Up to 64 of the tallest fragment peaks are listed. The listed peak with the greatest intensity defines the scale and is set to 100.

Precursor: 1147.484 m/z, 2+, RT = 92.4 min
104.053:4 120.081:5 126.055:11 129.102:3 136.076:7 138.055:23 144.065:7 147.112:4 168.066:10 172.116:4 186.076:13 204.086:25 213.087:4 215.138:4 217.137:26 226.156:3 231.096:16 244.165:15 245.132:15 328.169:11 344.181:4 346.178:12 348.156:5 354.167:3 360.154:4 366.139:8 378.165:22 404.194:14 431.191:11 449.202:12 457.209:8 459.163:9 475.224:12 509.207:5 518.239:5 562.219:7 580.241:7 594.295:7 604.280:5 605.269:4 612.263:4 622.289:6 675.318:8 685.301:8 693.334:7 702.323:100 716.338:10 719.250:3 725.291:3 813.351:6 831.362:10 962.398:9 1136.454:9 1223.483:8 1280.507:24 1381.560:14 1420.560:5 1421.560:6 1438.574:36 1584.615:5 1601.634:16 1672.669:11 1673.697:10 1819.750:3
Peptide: MITEFAYGTGSC[Propionamide]MEPSNC[Carbamidomethyl]PK [90%]
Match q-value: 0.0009; Protein match: Sodium/glucose cotransporter 1 (Slc5a1, Q8C3K6); Protein's organism: Mus musculus
Fragment annotation:
y6 702.323
y13 1438.574
a2 217.137
y11 1280.507
internal TEF 378.165
y14 1601.634
internal TE 231.096
b2 245.132
y2 244.165
y3 404.194
y12 1381.560
internal TEFA 449.202
b4 475.224
b3 346.178
y15 1672.669
b3-H2O 328.169
y7 831.362
y9 1136.454
internal PSNC[Carbamidomethyl] 459.163
y8 962.398
b4-H2O 457.209
b6-H2O 675.318
y6-NH3 685.301
y10 1223.483
b6 693.334
a5 594.295
imm(Y) 136.076
y7-H2O 813.351
y13-NH3 1421.560
b5 622.289
internal EFA 348.156
imm(F) 120.081
y4 518.239
y14-NH3 1584.615
y13-H2O 1420.560
b5-H2O 604.280
y1 147.112
internal TE-H2O 213.087
internal TEF-H2O 360.154
y5 605.269
imm(M) 104.053
internal ITE 344.181
internal IT 215.138
y2-H2O 226.156
y1-H2O 129.102
y16 1819.750

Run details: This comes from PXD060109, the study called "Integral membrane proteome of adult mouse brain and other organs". The analysed material came from Mus musculus. Conditions of this sample: genotype: wild type; material: intestine; extract: integral membrane fraction (carbonate-extracted); time: adult. Digestion protease: trypsin.